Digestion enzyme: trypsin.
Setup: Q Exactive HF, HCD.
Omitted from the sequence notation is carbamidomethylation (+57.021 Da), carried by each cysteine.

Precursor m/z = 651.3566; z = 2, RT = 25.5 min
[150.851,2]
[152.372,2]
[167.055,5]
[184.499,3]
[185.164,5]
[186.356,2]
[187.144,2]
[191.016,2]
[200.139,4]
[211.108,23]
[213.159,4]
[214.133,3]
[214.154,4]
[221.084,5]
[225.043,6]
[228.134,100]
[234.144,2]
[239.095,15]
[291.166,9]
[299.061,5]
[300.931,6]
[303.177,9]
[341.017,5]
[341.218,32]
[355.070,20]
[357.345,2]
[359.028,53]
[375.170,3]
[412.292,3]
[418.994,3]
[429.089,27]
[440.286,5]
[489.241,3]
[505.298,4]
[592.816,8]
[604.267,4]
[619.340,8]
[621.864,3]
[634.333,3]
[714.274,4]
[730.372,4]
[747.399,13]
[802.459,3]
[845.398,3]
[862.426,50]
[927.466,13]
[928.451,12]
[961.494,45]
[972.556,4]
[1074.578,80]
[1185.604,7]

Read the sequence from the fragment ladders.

The precursor appears at m/z 651.3566 with charge 2+; its neutral mass is 1300.699 Da.

y ladder from the C-terminus, baseline water + proton = 19.018:
y2 234.144: +215.126 = a gap, perhaps K + S
y3 291.166: +57.022 = G
y(n) 505.298: +214.132 = a gap, perhaps L/I + T
y(n) 619.340: +114.042 = N
y(n) 747.399: +128.059 = Q
y(n) 862.426: +115.027 = D
y(n) 961.494: +99.068 = V
y(n) 1074.578: +113.084 = L/I
Going from the last y ion to the whole peptide (MH+): 227.13 = a gap, perhaps A + R, or L/I + N, or Q + V

b ladder, starting at 1.007 for a proton, read from the N-terminus:
b2 228.134: +227.127 = a gap, perhaps A + R, or L/I + N, or Q + V
b3 341.218: +113.084 = L/I
b4 440.286: +99.068 = V

That gives (227.127 Da)LVDQN(214.132 Da)G(215.126 Da); these steps do not settle the rest. Leu and Ile weigh the same, so both are written L.

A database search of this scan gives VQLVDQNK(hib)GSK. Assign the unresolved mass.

VQ accounts for the 227.127 gap (calc. 227.127).
K(hib) accounts for the 214.132 gap (calc. 214.132).
SK accounts for the 215.126 gap (calc. 215.127).
Total: 1300.699 Da calculated, 1300.699 Da from the precursor.

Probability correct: 90%
Fragment assignments:
234.144 → y2
291.166 → y3
505.298 → y4
619.340 → y5
747.399 → y6
862.426 → y7
961.494 → y8
1074.578 → y9
228.134 → b2
341.218 → b3
440.286 → b4
730.372 → y6-NH3
845.398 → y7-NH3
1185.604 → y10-NH3
592.816 → y10-H2O 2+
211.108 → b2-NH3
200.139 → a2
412.292 → a4
185.164 → int. LV-CO
213.159 → int. LV